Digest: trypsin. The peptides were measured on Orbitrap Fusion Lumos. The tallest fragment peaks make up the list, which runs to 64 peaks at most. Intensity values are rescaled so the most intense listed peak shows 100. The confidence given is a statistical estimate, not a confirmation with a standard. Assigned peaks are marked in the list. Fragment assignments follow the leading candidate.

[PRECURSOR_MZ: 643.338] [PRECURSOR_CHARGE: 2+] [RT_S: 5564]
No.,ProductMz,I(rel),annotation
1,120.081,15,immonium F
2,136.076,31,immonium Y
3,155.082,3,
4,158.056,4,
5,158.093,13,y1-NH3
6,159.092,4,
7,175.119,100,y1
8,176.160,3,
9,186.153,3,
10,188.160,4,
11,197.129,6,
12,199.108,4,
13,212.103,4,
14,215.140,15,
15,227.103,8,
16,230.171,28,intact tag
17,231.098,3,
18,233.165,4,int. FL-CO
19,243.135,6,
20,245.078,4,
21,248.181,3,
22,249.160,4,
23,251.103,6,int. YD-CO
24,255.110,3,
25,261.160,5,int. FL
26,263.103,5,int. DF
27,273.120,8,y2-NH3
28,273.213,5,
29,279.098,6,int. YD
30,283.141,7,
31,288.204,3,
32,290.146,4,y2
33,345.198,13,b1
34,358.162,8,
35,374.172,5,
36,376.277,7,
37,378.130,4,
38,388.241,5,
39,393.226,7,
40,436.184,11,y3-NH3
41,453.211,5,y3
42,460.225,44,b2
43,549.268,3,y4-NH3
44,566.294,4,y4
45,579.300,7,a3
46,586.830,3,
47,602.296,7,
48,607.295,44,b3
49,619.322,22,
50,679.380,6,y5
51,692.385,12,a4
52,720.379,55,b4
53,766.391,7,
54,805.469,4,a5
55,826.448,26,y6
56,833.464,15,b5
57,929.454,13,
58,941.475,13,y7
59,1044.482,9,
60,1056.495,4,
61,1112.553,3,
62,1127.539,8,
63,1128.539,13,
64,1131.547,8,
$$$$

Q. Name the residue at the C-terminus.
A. Arginine [R].

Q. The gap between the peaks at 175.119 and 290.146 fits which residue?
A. The gap is 115.027, which matches aspartate (D), residue mass 115.027.

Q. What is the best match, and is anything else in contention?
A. [+229.1629]-DDFLIYDR
How sure: confident

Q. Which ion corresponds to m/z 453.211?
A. m/z 453.211 is labelled y3, which refers to the last 3 residues (YDR), charge 1+.